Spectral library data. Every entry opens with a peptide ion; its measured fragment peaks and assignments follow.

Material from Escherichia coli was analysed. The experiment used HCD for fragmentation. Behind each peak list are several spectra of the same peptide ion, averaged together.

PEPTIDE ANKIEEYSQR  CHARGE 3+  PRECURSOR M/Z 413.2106
102.055	294	imm(E)
110.072	746	?
112.087	77	imm(R-NH3)
120.081	144	?
129.102	940	?
130.050	105	?
130.087	368	?
134.993	563	?
136.076	999	imm(Y)
141.066	151	?
147.113	505	?
158.092	116	a2
160.042	88	?
169.061	76	b2-NH3
175.119	596	y1
178.053	121	?
185.165	645	?
186.088	73	b2
197.128	159	?
209.092	103	?
213.159	177	?
226.119	193	?
237.151	164	?
247.109	137	?
252.109	187	?
260.197	102	?
274.187	131	?
277.141	91	y4 2+
286.150	73	y2-NH3
288.203	84	?
297.156	104	b3-NH3
303.178	183	y2
303.423	167	?
314.186	55	b3
356.230	91	int(NKI)
363.210	225	?
373.181	86	y3-NH3
385.230	86	?
390.210	914	y3
404.729	79	?
425.210	174	?
425.266	184	?
427.268	116	b4
456.267	96	?
526.772	114	y8 2+
549.276	175	?
553.274	434	y4
556.309	80	b5
567.289	184	?
585.312	79	?
611.325	411	?
612.329	914	?
670.352	91	?
682.317	161	y5
685.351	104	b6
689.419	266	?
725.414	223	?
793.346	114	y6-H2O
811.358	285	y6
924.442	201	y7
Certainty: high, 99%

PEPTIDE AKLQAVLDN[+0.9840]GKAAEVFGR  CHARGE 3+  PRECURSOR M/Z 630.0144
130.107	91	?
132.082	116	?
136.077	207	?
141.103	835	?
143.119	108	?
147.114	108	?
155.119	99	?
159.093	245	?
171.114	157	?
175.121	111	y1
183.114	99	b2-NH3
186.125	119	?
187.088	194	?
200.141	493	b2
212.105	93	?
217.120	345	?
233.132	114	?
235.116	104	?
242.152	266	?
261.158	114	?
270.183	170	?
272.178	644	?
295.215	156	b3-H2O
299.174	132	int(QAV)
300.173	853	?
313.189	248	int(LQA)
313.226	168	b3
314.173	528	?
341.148	136	?
379.211	131	y3
385.213	102	?
454.233	112	?
467.763	283	y9 2+
478.281	199	y4
525.275	339	y10 2+
568.273	93	?
582.789	149	y11 2+
600.301	92	?
607.324	234	y5
639.333	220	y12 2+
678.362	439	y6
681.333	140	?
681.832	191	?
688.868	167	y13 2+
697.358	101	?
714.383	821	?
724.380	280	y14 2+
749.399	695	y7
773.398	132	?
779.414	110	y15-H2O 2+
779.906	243	y15-NH3 2+
788.417	158	y15 2+
811.402	94	?
828.427	549	?
836.452	91	y16-NH3 2+
844.959	266	y16 2+
934.516	287	y9
959.468	999	?
1049.547	332	y10
1073.509	225	?
1145.549	151	?
1164.576	278	y11
1172.578	101	?
1277.660	214	y12
Certainty: high, 99%